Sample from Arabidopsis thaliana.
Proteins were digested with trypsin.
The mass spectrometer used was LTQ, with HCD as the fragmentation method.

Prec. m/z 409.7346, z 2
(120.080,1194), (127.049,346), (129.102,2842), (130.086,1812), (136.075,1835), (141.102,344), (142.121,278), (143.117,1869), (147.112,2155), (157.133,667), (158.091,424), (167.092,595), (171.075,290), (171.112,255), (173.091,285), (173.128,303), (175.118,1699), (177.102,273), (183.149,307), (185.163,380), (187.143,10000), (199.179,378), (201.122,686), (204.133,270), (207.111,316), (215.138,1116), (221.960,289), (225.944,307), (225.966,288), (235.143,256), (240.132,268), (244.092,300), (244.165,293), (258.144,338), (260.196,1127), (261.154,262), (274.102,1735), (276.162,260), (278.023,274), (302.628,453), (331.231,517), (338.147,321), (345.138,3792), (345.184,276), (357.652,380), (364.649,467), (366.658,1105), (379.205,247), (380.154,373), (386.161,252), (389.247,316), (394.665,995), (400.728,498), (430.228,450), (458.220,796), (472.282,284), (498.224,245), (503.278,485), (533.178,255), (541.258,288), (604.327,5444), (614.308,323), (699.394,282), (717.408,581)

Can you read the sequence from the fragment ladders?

The precursor is at m/z 409.7346, its charge is 2+, and its neutral mass is 817.455 Da.

The y series goes from the C-terminus, and its starting value is water plus a proton (19.018):
y1 147.112: +128.094 = K
y2 260.196: +113.084 = L/I
y3 331.231: +71.035 = A
y4 503.278: +172.047 = D(+57.02)
y5 604.327: +101.049 = T
y6 717.408: +113.081 = L/I
Last y ion to MH+: 101.05 = T

Matched peptide: TLTD(cam)AIK. Calculated mass: 817.455 Da. The mass differences alone cannot distinguish L from I.

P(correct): 90%
Identified fragments:
mz,ion
147.112,y(1)
260.196,y(2)
331.231,y(3)
503.278,y(4)
604.327,y(5)
717.408,y(6)
215.138,b(2)
129.102,y(1)-H2O
130.086,y(1)-NH3
699.394,y(6)-H2O
541.258,b(5)-H2O
187.143,a(2)
400.728,parent-H2O++
244.092,int D(cam)A
274.102,int TD(cam)
345.138,int TD(cam)A
458.220,int LTD(cam)A